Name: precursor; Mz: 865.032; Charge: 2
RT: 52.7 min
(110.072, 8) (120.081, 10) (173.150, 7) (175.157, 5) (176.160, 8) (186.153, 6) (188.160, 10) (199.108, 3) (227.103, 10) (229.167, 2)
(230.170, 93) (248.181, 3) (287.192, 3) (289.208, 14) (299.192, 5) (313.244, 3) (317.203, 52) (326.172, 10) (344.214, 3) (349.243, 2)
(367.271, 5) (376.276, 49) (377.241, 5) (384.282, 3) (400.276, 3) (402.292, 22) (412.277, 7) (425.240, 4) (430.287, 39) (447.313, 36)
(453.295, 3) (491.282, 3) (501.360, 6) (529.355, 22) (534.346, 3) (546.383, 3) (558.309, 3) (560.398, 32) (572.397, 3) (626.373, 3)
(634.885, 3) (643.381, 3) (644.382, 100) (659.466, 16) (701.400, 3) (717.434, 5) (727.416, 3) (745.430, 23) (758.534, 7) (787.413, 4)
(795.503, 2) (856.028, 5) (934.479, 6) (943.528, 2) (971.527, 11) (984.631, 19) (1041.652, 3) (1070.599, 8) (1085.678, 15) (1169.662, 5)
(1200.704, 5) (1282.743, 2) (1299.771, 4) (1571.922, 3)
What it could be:
* (tmt)-SIVDTPEVVLAK(tmt) - 99%
PTMs: a TMT 6/10/11-plex tag on the N-terminus and a TMT 6/10/11-plex tag on K12
Monoisotopic mass: 1728.0439 Da
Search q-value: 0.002
Protein match: Nebulin (Neb, A0A571BF58)
Species: Mus musculus
Peak assignments:
* 376.276 = y1
* 447.313 = y2
* 560.398 = y3
* 659.466 = y4
* 758.534 = y5
* 984.631 = y7
* 1085.678 = y8
* 1200.704 = y9
* 1299.771 = y10
* 317.203 = b1
* 430.287 = b2
* 529.355 = b3
* 644.382 = b4
* 745.430 = b5
* 971.527 = b7
* 1070.599 = b8
* 1169.662 = b9
* 1282.743 = b10
* 412.277 = b2-H2O
* 626.373 = b4-H2O
* 727.416 = b5-H2O
* 289.208 = a1
* 402.292 = a2
* 501.360 = a3
* 717.434 = a5
* 943.528 = a7
* 856.028 = prec-H2O²⁺
* 199.108 = internal TP
* 227.103 = internal PE
* 326.172 = internal PEV
* 425.240 = internal PEVV
* 230.170 = intact tag

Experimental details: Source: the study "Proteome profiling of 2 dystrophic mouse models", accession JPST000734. The analysed material came from Mus musculus. Sample conditions: strain: C57BL/6 background; material: tibialis anterior muscle; health: mixed: healthy and Duchenne muscular dystrophy models; multiplexed genotypes: wild type, mdx, mdx52 (3 mice each); fraction: IEF fraction 39. Cleaved with trypsin. MS2 spectra: HCD, acquired on Q Exactive.